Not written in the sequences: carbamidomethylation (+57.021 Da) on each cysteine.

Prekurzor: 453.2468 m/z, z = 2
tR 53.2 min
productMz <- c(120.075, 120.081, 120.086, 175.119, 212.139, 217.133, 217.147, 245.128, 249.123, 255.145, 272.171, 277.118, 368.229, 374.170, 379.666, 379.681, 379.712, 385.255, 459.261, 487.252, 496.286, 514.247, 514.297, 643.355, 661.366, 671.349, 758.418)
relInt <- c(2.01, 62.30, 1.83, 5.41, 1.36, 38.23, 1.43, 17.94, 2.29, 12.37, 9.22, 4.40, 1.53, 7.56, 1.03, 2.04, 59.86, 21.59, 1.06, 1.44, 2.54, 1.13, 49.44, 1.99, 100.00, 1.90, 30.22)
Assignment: FPFELPR
ID confidence: 99%
Lower-ranked matches: n/a
Mods: none
Elemental formula: C45H64N10O10
Precursor mass error: -1.8 ppm
Neutral mass: 904.479 Da
Order not fixed by the main ion series: none
Peak annotations: 120.081 imm F, 175.119 y1, 217.133 a2, 245.128 b2, 249.123 internal FE-CO, 255.145 y2-NH3, 272.171 y2, 277.118 internal FE, 368.229 y3-NH3, 374.170 internal PFE, 379.712 y6++, 385.255 y3, 487.252 internal PFEL, 496.286 y4-H2O, 514.297 y4, 643.355 y5-H2O, 661.366 y5, 758.418 y6

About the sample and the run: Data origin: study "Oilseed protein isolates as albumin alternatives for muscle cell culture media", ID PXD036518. The protein sample was treated with trypsin for digestion. The spectra come from Orbitrap Exploris 480, and fragmentation was by HCD.